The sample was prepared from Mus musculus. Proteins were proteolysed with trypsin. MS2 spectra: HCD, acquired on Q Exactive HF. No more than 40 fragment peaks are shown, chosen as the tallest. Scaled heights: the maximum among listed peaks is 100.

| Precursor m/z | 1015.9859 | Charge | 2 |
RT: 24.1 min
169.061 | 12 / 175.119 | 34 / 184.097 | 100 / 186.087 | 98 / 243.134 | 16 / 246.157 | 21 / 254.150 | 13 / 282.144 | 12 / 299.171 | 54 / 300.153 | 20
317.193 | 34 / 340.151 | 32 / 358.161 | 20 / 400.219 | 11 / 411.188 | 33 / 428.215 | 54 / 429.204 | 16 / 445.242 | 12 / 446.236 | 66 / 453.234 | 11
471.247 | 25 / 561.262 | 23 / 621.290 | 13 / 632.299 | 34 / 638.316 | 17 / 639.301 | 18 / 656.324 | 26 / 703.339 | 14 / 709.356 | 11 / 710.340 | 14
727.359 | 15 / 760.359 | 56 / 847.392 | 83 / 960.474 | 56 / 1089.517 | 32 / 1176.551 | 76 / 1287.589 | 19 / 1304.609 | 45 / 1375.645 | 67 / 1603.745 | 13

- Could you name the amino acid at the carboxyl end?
  Arginine, R.

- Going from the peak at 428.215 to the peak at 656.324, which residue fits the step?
  The spacing of 228.109 matches lysine (K) with succinylation, whose residue mass is 228.111.

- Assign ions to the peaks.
  175.119 y_1, 246.157 y_2, 317.193 y_3, 446.236 y_4, 561.262 y_5, 632.299 y_6, 703.339 y_7, 760.359 y_8, 847.392 y_9, 960.474 y_10, 1089.517 y_11, 1176.551 y_12, 1304.609 y_13, 1375.645 y_14, 1603.745 y_15, 186.087 b_2, 299.171 b_3, 428.215 b_4, 656.324 b_5, 727.359 b_6, 429.204 y_4-NH3, 1287.589 y_13-NH3, 169.061 b_2-NH3, 282.144 b_3-NH3, 411.188 b_4-NH3, 638.316 b_5-H2O, 639.301 b_5-NH3, 709.356 b_6-H2O, 710.340 b_6-NH3, 400.219 a_4, 243.134 internal LE, 340.151 internal EK(+100.02)-H2O, 358.161 internal EK(+100.02), 453.234 internal LEK(+100.02)-H2O, 471.247 internal LEK(+100.02)

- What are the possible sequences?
  ANLEK(+100.02)AQSELSGAADEAAR (prob. 99%)

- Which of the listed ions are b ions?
  b2, b3, b4, b5 and b6.

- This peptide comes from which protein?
  ATP synthase F(1) complex subunit delta, mitochondrial (Atp5f1d, Q9D3D9), residues 132 to 150.

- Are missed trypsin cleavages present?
  None were missed.

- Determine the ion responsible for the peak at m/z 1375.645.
  m/z 1375.645 is identified as y_14, representing the last 14 residues (AQSELSGAADEAAR), charge 1+.